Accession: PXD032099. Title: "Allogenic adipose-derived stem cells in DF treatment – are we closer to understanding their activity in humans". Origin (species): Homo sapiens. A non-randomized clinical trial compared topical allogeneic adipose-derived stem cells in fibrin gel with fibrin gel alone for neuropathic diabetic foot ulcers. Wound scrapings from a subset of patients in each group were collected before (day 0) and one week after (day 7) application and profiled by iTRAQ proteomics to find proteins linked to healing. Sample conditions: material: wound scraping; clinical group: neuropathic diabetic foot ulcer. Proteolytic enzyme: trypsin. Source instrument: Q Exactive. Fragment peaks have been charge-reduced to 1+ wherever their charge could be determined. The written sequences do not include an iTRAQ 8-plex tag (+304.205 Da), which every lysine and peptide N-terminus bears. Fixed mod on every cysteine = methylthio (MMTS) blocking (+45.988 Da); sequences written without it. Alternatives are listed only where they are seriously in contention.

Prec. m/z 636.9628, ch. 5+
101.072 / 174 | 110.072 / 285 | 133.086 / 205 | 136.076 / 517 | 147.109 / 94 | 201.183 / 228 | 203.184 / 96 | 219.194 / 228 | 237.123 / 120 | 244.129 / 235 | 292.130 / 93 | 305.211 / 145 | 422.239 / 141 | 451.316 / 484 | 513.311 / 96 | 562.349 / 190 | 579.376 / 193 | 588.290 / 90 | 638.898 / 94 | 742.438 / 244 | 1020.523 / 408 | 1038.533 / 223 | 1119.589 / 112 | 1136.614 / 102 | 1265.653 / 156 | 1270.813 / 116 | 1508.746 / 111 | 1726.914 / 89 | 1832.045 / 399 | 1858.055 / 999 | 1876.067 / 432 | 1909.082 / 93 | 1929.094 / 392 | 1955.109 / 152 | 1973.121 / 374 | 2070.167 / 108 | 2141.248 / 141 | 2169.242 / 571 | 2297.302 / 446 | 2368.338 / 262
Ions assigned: 451.316 = y1 +K; 579.376 = y2 +Q; 742.438 = y3 +Y; 1876.067 = b11; 1973.121 = b12 +P; 2070.167 = b13 +P; 2169.242 = b14 +V; 2297.302 = b15 +Q; 2368.338 = b16 +A; 562.349 = y2-NH3; 1858.055 = b11-H2O; 1955.109 = b12-H2O; 2141.248 = a14; 292.130 = internal-YQ; 422.239 = internal-PPVQ; 101.072 = imm(Q); 110.072 = imm(H); 136.076 = imm(Y); 305.211 = tag ion
Rank 1: VLAHHFGKEFTPPVQAAYQK
Estimated probability: 90%
Modified residues: only the fixed ones
Monoisotopic mass: 3179.8012 Da
Error: -7.4 ppm
Explained intensity: 62%
Bonds covered: 9 of 19
Organism: Homo sapiens
Specificity: one end was not made by the enzyme
Residues whose order the peaks leave open: V1-T11